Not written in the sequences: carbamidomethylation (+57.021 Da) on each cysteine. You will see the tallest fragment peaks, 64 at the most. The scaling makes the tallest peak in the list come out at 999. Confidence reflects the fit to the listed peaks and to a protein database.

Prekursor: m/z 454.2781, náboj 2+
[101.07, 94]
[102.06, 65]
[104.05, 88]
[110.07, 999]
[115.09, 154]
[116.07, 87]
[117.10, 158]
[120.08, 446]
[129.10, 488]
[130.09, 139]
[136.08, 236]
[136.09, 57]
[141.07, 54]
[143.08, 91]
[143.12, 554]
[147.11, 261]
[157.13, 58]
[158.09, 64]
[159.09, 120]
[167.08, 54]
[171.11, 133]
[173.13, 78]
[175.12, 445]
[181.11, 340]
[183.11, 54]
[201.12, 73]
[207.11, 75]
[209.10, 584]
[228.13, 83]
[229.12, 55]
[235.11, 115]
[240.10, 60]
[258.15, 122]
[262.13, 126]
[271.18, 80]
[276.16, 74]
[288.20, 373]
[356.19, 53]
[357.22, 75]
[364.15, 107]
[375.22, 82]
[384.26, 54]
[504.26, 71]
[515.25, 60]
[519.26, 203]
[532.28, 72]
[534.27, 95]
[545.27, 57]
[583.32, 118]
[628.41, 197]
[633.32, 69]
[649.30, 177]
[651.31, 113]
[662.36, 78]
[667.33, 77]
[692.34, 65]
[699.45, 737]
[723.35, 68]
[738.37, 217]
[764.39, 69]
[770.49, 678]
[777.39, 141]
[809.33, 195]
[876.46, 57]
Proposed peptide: HAAGLGLIR (99%)
PTMs: none
Elemental formula: C40H70N14O10
Theoretical neutral mass: 906.5399 Da
Intensity explained: 51%
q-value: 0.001
From protein: Uncharacterized protein (DPMN_118122, A0A9D4JN80)
Protein positions: 3437-3445
Peptide ends: one end was not made by the enzyme
Stretches of unproven order: G4-L7
Peak identities:
110.07  Imm-H
699.45  y7+
770.49  y8+
209.10  b2+
143.12  internal-GL-CO
175.12  y1+
288.20  y2+
181.11  a2+
628.41  y6+
115.09  internal-AA-CO
171.11  internal-GL
262.13  b3-H2O+
143.08  internal-AA
228.13  internal-GLG
271.18  y2-NH3+
158.09  y1-NH3+
384.26  y3-NH3+

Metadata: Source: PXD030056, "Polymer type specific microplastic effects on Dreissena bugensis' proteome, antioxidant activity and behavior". Material from Dreissena rostriformis bugensis was analysed. Conditions of this sample: material: digestive gland. Proteins were proteolysed with trypsin. Instrument = Q Exactive HF-X.